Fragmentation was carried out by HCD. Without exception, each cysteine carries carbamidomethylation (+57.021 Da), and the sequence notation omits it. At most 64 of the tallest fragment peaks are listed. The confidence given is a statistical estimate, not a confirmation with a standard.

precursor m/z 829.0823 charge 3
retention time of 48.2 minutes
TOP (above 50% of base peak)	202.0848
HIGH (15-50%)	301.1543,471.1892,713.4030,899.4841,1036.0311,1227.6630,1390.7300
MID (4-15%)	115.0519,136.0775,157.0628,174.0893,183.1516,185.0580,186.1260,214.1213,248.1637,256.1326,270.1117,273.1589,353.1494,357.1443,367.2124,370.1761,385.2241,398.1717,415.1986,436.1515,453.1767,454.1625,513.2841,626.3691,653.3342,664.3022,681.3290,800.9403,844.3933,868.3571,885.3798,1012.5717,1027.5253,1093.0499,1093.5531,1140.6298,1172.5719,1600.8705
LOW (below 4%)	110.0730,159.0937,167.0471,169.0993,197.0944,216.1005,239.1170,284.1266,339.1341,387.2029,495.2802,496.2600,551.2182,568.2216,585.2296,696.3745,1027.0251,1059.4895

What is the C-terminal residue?
Residue: lysine (K).

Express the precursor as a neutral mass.
Neutral mass: 2484.225 Da; formula: (m/z − 1.00728) × 3.

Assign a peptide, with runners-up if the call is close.
SNVNPGDSNPIYSQIWSIQHTK
Conf.: 99%

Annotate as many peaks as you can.
* 202.08 = b2
* 1036.03 = y18(2+)
* 899.48 = y7
* 301.15 = b3
* 713.40 = y6
* 1227.66 = y10
* 1390.73 = y11
* 471.19 = PGDSN internal
* 1600.87 = y13
* 415.20 = b4
* 385.22 = y3
* 1012.57 = y8
* 513.28 = y4
* 214.12 = NV internal
* 185.06 = b2-17
* 398.17 = b4-17
* 1093.55 = y19(2+)+i
* 270.11 = PGD internal
* 1027.53 = y18-18(2+)+i
* 273.16 = a3
* 136.08 = immonium Y
* 174.09 = a2
* 626.37 = y5
* 1140.63 = y9
* 800.94 = y13(2+)
* 248.16 = y2
* 1093.05 = y19(2+)
* 186.13 = NV-28 internal
* 357.14 = PGDS internal
* 868.36 = b9-17
* 367.21 = y3-18
* 885.38 = b9
* 496.26 = y4-17
* 1027.03 = y18-18(2+)
* 159.09 = immonium W
* 110.07 = immonium H
* 284.13 = b3-17
* 387.20 = a4
* 239.12 = HT internal
* 216.10 = SQ internal
* 696.37 = y6-17